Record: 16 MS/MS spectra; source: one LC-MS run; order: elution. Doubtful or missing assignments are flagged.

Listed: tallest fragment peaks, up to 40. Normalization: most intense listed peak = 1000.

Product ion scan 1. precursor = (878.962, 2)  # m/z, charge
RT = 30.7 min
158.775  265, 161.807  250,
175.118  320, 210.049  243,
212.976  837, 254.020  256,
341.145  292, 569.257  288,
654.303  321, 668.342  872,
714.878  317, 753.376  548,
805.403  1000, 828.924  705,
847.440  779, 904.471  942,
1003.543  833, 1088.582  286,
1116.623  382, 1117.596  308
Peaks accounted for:
* 175.118 = y1
* 341.145 = internal PDQ
* 569.257 = b5
* 654.303 = internal PDQEAL
* 668.342 = y5
* 753.376 = b7
* 805.403 = y6
* 828.924 = y14++
* 904.471 = y7
* 1003.543 = y8
* 1116.623 = y9
Candidates, best first:
1. VPDQEALVVHHENIR isolated at M+1 (99%)
Calculated monoisotopic mass: 1754.9064 Da; Share of listed intensity explained: 65%; Backbone bonds with an ion: 8 of 14; Observed mass: 1755.909 Da (M+1 peak)

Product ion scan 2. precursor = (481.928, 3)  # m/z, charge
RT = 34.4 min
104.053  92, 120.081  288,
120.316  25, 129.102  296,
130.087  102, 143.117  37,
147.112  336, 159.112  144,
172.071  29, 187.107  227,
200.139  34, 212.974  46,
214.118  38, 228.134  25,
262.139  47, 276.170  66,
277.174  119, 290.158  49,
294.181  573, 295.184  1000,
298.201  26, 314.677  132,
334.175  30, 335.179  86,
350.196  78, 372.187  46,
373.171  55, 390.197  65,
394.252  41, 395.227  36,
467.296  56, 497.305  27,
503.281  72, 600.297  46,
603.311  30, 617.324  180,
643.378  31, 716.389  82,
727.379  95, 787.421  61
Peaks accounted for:
* 104.053 = M immonium
* 129.102 = y1-H2O
* 130.087 = y1-NH3
* 147.112 = y1
* 262.139 = y2
* 372.187 = y3-H2O
* 373.171 = y3-NH3
* 390.197 = y3
* 503.281 = y4
* 600.297 = y5-NH3
* 617.324 = y5
* 716.389 = y6
* 727.379 = b7
* 787.421 = y7
Candidates, best first:
1. MEKGPIAVNIQDK isolated at M+1 (99%)
Calculated monoisotopic mass: 1441.7599 Da; Share of listed intensity explained: 32%; Backbone bonds with an ion: 7 of 12; Observed mass: 1442.762 Da (M+1 peak)

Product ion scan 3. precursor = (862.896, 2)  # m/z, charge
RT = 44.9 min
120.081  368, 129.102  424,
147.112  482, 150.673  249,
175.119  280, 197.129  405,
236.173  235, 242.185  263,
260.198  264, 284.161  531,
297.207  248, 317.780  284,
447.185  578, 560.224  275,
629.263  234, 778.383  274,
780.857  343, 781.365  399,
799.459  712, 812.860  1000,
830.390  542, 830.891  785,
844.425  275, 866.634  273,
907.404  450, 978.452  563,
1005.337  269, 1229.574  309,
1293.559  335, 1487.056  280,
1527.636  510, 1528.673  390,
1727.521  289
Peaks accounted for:
* 120.081 = F immonium
* 129.102 = y1-H2O
* 147.112 = y1
* 197.129 = b2
* 242.185 = y2-H2O
* 260.198 = y2
* 284.161 = b3
* 447.185 = internal PSFD
* 778.383 = y7
* 780.857 = y15-CH4SO++
* 781.365 = y15-CH4SO++ 13C
* 812.860 = y15++
* 830.390 = precursor-CH4SO++
* 830.891 = precursor-CH4SO++ 13C
* 907.404 = y8
* 978.452 = y9
* 1293.559 = y12
* 1527.636 = y14
Candidates, best first:
1. VPSFDEAAENM(ox)GAELK isolated at M+1 (99%)
Calculated monoisotopic mass: 1722.7771 Da; Share of listed intensity explained: 65%; Backbone bonds with an ion: 9 of 15; Observed mass: 1723.777 Da (M+1 peak)

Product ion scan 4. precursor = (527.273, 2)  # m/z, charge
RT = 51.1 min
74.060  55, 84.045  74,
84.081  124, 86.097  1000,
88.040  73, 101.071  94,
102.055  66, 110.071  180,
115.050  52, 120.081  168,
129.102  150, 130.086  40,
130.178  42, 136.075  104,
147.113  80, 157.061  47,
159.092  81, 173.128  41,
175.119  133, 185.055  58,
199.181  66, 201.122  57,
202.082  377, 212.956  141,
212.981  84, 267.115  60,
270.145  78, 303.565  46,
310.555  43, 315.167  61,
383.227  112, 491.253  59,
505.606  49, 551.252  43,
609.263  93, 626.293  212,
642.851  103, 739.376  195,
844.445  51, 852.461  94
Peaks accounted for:
* 84.081 = K-NH3 immonium
* 86.097 = L/I immonium
* 120.081 = F immonium
* 129.102 = y1-H2O
* 130.086 = y1-NH3
* 147.113 = y1
* 159.092 = W immonium
* 185.055 = b2-NH3
* 202.082 = b2
* 315.167 = b3
* 609.263 = y4-NH3
* 626.293 = y4
* 739.376 = y5
* 852.461 = y6
Candidates, best first:
1. SNLIW(diox)NFK (85%)
2. anything else (15%)
Calculated monoisotopic mass: 1052.5291 Da; Share of listed intensity explained: 58%; Backbone bonds with an ion: 4 of 7; Observed mass: 1052.531 Da

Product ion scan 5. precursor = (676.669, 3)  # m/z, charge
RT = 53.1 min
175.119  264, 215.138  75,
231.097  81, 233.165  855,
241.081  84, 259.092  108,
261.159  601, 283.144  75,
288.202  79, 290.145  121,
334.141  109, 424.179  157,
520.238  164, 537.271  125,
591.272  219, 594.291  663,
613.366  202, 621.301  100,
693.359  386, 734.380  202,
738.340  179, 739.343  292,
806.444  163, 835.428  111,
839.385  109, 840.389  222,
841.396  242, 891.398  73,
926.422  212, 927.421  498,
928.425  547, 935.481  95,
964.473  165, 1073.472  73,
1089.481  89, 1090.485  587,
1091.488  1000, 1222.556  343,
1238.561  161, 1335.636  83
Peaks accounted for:
* 261.159 = y2
* 334.141 = internal GLM(diox)
* 424.179 = y3
* 520.238 = y4-NH3
* 537.271 = y4
* 594.291 = y5
* 621.301 = b5
* 693.359 = y6
* 734.380 = b6
* 806.444 = y7
* 835.428 = b7
* 935.481 = y8
* 964.473 = b8
* 1222.556 = b10
* 1335.636 = b11
Candidates, best first:
1. FRSETITEEELVGLM(diox)NK (90%)
Calculated monoisotopic mass: 2026.9881 Da; Share of listed intensity explained: 35%; Backbone bonds with an ion: 11 of 16; Observed mass: 2026.985 Da

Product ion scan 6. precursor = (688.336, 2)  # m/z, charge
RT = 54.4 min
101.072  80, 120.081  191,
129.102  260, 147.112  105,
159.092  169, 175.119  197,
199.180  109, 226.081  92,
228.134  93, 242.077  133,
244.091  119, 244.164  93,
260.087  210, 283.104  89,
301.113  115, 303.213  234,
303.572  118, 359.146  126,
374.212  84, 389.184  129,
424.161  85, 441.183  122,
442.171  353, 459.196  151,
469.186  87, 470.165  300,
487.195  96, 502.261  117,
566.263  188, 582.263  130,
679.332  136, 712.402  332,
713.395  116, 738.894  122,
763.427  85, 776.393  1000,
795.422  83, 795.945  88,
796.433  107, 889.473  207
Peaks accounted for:
* 101.072 = a1
* 129.102 = y1-H2O
* 147.112 = y1
* 159.092 = W immonium
* 226.081 = b2-H2O
* 244.091 = b2
* 283.104 = b3-H2O
* 301.113 = b3
* 459.196 = a4
* 469.186 = b4-H2O
* 470.165 = b4-NH3
* 487.195 = b4
* 502.261 = y5-CH4SO
* 566.263 = y5
* 582.263 = b5-H2O
* 679.332 = y6
* 776.393 = y7
* 889.473 = y8
Candidates, best first:
1. QN(deam)GWLPISAM(ox)NK (90%)
2. Q(deam)NGWLPISAM(ox)NK (5%)
Too few site-determining ions to place the modification firmly.
Calculated monoisotopic mass: 1374.6602 Da; Share of listed intensity explained: 52%; Backbone bonds with an ion: 7 of 11; Observed mass: 1374.657 Da

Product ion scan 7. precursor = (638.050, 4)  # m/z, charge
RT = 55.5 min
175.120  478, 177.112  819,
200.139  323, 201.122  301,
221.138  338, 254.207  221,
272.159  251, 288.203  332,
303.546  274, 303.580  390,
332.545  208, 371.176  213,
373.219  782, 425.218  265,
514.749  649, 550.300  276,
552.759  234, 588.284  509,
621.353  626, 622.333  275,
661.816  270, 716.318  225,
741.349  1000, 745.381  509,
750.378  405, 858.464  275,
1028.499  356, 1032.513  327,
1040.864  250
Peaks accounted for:
* 175.120 = y1
* 201.122 = internal TV
* 272.159 = a3
* 371.176 = y6++
* 373.219 = y3
* 514.749 = y9++
* 550.300 = b5
* 588.284 = y10++
* 661.816 = y11++
* 741.349 = y6
* 1028.499 = y9
Candidates, best first:
1. DALHLAQTNDM(ox)FFSTVGC(pam)HPTR isolated at M+1 (85%)
2. DALHLAQ(deam)TNDM(ox)FFSTVGC(pam)HPTR (5%)
Either deamidation, or the instrument picked a heavier isotope.
Calculated monoisotopic mass: 2547.1635 Da; Share of listed intensity explained: 45%; Backbone bonds with an ion: 7 of 21; Observed mass: 2548.171 Da (M+1 peak)

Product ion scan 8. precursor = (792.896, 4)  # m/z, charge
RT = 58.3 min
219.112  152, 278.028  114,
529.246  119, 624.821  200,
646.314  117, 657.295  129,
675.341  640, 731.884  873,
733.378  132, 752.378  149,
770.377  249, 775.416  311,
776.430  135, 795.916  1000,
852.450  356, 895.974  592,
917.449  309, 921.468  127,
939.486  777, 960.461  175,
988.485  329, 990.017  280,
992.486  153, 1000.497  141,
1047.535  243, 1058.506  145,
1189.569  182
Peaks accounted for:
* 219.112 = b2
* 624.821 = y11++
* 657.295 = b6
* 675.341 = y5
* 731.884 = y13++
* 752.378 = b7-H2O
* 770.377 = b7
* 795.916 = y14++
* 852.450 = y15++
* 895.974 = y16++
* 917.449 = b8
* 939.486 = y17++
* 960.461 = b18++
* 988.485 = b9
* 990.017 = y18++
* 1189.569 = b11
Candidates, best first:
1. FAAEHTIFASNTSSLQITSLANSTTRQDR isolated at M+1 (60%)
2. FAAEHTIFASN(deam)TSSLQITSLANSTTRQDR (30%)
Either deamidation, or the instrument picked a heavier isotope.
Observed mass: 3167.555 Da (M+1 peak)

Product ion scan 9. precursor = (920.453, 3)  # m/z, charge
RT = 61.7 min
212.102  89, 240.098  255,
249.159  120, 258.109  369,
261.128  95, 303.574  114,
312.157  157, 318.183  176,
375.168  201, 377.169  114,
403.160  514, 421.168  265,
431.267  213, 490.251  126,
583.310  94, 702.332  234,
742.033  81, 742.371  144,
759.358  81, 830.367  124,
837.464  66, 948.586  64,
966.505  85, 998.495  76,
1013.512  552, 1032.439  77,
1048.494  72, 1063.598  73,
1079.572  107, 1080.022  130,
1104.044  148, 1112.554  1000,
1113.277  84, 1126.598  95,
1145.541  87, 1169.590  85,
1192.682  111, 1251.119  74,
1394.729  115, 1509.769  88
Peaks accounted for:
* 212.102 = internal PN
* 240.098 = b2-H2O
* 258.109 = b2
* 403.160 = b3-H2O
* 421.168 = b3
* 837.464 = y6
* 966.505 = y7
* 998.495 = y16-NH3++
* 1079.572 = y8
* 1104.044 = y18-NH3++
* 1112.554 = y18++
* 1192.682 = y9
* 1394.729 = y11
* 1509.769 = y12
Candidates, best first:
1. EQYIPNQDFLDSDLLEKNEYRK isolated at M+2 (90%)
Calculated monoisotopic mass: 2756.3293 Da; Share of listed intensity explained: 49%; Backbone bonds with an ion: 9 of 21; Observed mass: 2758.337 Da (M+2 peak)

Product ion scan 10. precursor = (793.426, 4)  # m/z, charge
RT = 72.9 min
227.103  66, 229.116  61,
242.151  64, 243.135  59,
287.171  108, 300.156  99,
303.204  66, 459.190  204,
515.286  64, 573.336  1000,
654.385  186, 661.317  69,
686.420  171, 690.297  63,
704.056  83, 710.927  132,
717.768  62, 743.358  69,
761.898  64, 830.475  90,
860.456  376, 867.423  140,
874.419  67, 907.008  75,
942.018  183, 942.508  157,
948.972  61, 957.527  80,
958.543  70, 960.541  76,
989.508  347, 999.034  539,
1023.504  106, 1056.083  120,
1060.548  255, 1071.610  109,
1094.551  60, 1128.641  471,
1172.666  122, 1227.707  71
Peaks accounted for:
* 243.135 = internal LE
* 287.171 = y5++
* 300.156 = internal ELG
* 573.336 = y5
* 654.385 = b13++
* 686.420 = y6
* 704.056 = b20+++
* 710.927 = b14++
* 942.018 = b18++
* 989.508 = y8
* 999.034 = b19++
* 1060.548 = y9
Candidates, best first:
1. KLSLELGGKNPAVIFEDANLAEC(pam)IPTTVR isolated at M+1 (65%)
2. KLSLELGGKNPAVIFEDAN(deam)LAEC(pam)IPTTVR (25%)
Either deamidation, or the instrument picked a heavier isotope.
Observed mass: 3169.675 Da (M+1 peak)

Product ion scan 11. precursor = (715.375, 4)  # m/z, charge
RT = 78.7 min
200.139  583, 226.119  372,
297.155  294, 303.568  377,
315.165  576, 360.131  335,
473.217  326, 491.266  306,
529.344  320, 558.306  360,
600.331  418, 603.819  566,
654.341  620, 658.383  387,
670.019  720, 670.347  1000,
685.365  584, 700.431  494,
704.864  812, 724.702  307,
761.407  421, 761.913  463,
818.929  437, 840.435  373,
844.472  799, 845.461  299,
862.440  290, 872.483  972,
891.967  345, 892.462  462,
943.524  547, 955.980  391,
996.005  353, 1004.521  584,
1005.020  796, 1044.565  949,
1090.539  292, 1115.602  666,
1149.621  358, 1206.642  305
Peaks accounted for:
* 226.119 = internal PGA
* 360.131 = b3
* 473.217 = b4
* 491.266 = y7++
* 529.344 = y4
* 603.819 = y10++
* 654.341 = y11++
* 658.383 = y5
* 670.019 = y18+++
* 670.347 = y18+++ 13C
* 685.365 = b6
* 704.864 = y12++
* 761.407 = y13++
* 761.913 = y13++ 13C
* 844.472 = y6
* 891.967 = y15++
* 892.462 = y15++ 13C
* 955.980 = y17++
* 996.005 = y18-NH3++
* 1004.521 = y18++
* 1005.020 = y18++ 13C
* 1090.539 = b20-H2O++
* 1149.621 = y9
* 1206.642 = y10
Candidates, best first:
1. GC(pam)QLLVYPGAFNLTTGPAHWELLQR isolated at M+3 (98%)
Calculated monoisotopic mass: 2854.4589 Da; Share of listed intensity explained: 60%; Backbone bonds with an ion: 15 of 24; Observed mass: 2857.471 Da (M+3 peak)

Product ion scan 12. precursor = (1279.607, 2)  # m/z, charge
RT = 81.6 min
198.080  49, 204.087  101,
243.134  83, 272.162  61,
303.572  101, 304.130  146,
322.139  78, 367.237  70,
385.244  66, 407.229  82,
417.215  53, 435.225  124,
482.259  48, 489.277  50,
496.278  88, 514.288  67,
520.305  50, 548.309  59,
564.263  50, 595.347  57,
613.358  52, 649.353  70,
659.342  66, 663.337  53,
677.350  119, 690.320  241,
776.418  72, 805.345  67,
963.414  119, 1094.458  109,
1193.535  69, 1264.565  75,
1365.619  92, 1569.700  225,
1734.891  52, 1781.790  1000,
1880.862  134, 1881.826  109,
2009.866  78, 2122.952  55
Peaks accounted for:
* 243.134 = internal LE
* 272.162 = internal SAL
* 304.130 = b3-H2O
* 322.139 = b3
* 385.244 = internal SALL
* 407.229 = a4
* 417.215 = b4-H2O
* 435.225 = b4
* 548.309 = b5
* 649.353 = a6
* 659.342 = b6-H2O
* 677.350 = b6
* 690.320 = y5
* 776.418 = b7
* 805.345 = y6
* 963.414 = y8
* 1094.458 = y9
* 1193.535 = y10
* 1264.565 = y11
* 1365.619 = y12
* 1569.700 = y14
* 1781.790 = y16
* 1880.862 = y17
* 2009.866 = y18
* 2122.952 = y19
Candidates, best first:
1. YSALLEVPDGFTAVMSADAWEER isolated at M+1 (99%)
Calculated monoisotopic mass: 2556.1843 Da; Share of listed intensity explained: 77%; Backbone bonds with an ion: 13 of 22; Observed mass: 2557.199 Da (M+1 peak)

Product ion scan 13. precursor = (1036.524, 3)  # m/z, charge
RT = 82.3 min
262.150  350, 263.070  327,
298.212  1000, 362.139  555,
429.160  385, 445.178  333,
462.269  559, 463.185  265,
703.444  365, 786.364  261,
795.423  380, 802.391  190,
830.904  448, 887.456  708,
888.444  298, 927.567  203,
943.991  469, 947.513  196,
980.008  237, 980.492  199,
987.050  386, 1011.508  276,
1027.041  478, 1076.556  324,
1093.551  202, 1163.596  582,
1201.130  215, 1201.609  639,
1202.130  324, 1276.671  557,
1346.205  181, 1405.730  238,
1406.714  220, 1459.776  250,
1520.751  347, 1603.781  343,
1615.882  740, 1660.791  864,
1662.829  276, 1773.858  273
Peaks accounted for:
* 263.070 = b2
* 362.139 = b3
* 445.178 = b4-H2O
* 463.185 = b4
* 927.567 = y9
* 987.050 = y18++
* 1201.130 = y22++
* 1615.882 = y15
Candidates, best first:
1. M(ox)DVTIEPSEDPLFPADELYGIVGANLKR isolated at M+2 (90%)
Calculated monoisotopic mass: 3104.5376 Da; Share of listed intensity explained: 20%; Backbone bonds with an ion: 7 of 27; Observed mass: 3106.550 Da (M+2 peak)

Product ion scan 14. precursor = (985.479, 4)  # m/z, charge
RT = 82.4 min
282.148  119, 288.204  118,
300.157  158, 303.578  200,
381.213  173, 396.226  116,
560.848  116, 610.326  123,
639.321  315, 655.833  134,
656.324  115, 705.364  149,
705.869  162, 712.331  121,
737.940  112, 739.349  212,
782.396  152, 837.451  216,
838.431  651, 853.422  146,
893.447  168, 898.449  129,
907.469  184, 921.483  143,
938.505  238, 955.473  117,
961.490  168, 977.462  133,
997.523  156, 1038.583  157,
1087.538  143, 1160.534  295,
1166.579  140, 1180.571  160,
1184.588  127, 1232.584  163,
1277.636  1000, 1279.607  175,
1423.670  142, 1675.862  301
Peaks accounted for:
* 639.321 = y10++
* 656.324 = b7
* 838.431 = y14++
* 898.449 = b9
* 907.469 = y7
* 961.490 = y16++
* 977.462 = y8-NH3
* 1180.571 = y9
* 1277.636 = y10
* 1675.862 = y14
Candidates, best first:
1. VDLDVGGLENWVWAEDM(ox)AFVPTTVPWSPEHQIQR isolated at M+1 (25%)
2. VDLDVGGLENW(ox)VWAEDMAFVPTTVPWSPEHQIQR isolated at M+1 (15%)
3. VDLDVGGLENWVW(ox)AEDMAFVPTTVPWSPEHQIQR isolated at M+1 (15%)
4. anything else (45%)
Too few site-determining ions to place the modification firmly.
Observed mass: 3937.887 Da (M+1 peak)

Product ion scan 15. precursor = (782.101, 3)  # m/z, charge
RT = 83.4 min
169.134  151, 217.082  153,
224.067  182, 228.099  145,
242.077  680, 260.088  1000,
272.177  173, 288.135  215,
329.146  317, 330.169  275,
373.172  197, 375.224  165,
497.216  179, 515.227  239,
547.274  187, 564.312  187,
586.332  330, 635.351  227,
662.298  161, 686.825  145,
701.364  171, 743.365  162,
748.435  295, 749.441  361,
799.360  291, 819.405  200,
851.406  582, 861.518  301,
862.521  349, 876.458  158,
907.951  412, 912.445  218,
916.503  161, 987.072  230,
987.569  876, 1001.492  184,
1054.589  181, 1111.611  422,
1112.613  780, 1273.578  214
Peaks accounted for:
* 242.077 = b3-H2O
* 260.088 = b3
* 330.169 = internal TLD
* 373.172 = b4
* 586.332 = y5
* 701.364 = y6
* 819.405 = b10-H2O
* 1111.611 = y10
Candidates, best first:
1. (fo)-SSGLPPGAAAVALLPVTLDTPVNR (40%)
2. anything else (60%)
Observed mass: 2343.281 Da

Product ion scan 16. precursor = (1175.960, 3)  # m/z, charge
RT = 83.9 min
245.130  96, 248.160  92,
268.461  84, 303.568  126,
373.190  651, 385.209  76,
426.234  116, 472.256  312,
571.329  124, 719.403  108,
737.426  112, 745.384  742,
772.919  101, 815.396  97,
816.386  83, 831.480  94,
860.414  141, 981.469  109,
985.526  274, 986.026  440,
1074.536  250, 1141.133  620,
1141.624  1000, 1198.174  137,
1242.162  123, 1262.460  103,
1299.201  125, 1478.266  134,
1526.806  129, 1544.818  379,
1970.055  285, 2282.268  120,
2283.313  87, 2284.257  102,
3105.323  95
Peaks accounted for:
* 245.130 = b2
* 248.160 = y2
* 373.190 = b3
* 426.234 = internal TLPN
* 472.256 = b4
* 571.329 = b5
* 745.384 = y6
* 772.919 = y13++
* 815.396 = b7
* 860.414 = y7
* 985.526 = y17++
* 986.026 = y17++ 13C
* 1074.536 = y9
* 1141.133 = y20++
* 1141.624 = y20++ 13C
* 1526.806 = y27++
* 1544.818 = y13
* 1970.055 = y17
Candidates, best first:
1. MIQVVDEIDSIPTLPNLTPLFITIDPERDTK isolated at M+2 (90%)
Calculated monoisotopic mass: 3522.8531 Da; Share of listed intensity explained: 76%; Backbone bonds with an ion: 12 of 30; Observed mass: 3524.858 Da (M+2 peak)

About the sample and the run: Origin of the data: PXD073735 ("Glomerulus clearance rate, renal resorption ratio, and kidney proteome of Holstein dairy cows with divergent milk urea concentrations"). Derived from Bos taurus. Digestion enzyme: trypsin. Instrument used: Q Exactive HF.